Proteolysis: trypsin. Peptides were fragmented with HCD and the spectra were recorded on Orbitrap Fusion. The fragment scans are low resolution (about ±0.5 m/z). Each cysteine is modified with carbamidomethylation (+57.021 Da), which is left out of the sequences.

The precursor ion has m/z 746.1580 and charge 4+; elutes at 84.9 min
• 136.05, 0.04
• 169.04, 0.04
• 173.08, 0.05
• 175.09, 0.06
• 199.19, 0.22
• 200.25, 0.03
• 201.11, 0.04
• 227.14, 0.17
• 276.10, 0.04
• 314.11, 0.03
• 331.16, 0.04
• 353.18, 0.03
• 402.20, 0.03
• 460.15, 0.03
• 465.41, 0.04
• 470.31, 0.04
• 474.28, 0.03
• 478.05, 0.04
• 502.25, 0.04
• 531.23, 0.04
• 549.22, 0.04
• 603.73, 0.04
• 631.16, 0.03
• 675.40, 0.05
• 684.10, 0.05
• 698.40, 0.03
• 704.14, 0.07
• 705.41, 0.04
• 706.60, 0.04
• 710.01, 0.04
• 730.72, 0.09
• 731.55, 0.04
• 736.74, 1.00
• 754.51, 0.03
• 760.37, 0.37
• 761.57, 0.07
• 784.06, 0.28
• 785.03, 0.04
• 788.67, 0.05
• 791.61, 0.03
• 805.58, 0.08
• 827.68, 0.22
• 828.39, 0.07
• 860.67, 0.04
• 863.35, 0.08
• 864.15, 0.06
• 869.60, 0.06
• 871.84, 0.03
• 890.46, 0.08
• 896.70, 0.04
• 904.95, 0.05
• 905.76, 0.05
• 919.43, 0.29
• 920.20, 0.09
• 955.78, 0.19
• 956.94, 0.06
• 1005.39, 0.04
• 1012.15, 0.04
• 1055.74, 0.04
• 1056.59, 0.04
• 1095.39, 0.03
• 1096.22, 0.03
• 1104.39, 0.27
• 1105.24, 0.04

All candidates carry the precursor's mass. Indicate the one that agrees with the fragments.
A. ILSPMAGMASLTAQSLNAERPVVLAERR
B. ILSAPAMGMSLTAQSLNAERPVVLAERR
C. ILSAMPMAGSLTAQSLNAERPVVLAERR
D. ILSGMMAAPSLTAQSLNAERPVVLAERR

Candidate D.

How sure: 99%
Assigned peaks: 736.74 (y20+++), 760.37 (y21+++), 919.43 (y26+++), 784.06 (y22+++), 1104.39 (y20++), 199.19 (a2), 827.68 (y23+++), 955.78 (y17++), 227.14 (b2), 730.72 (b15++ or y20-H2O+++), 890.46 (y25+++), 805.58 (y14++), 175.09 (y1), 869.60 (y15++), 904.95 (y16++), 531.23 (y4), 1012.15 (y18++), 502.25 (b5), 1055.74 (y19++), 331.16 (y2), 460.15 (y3)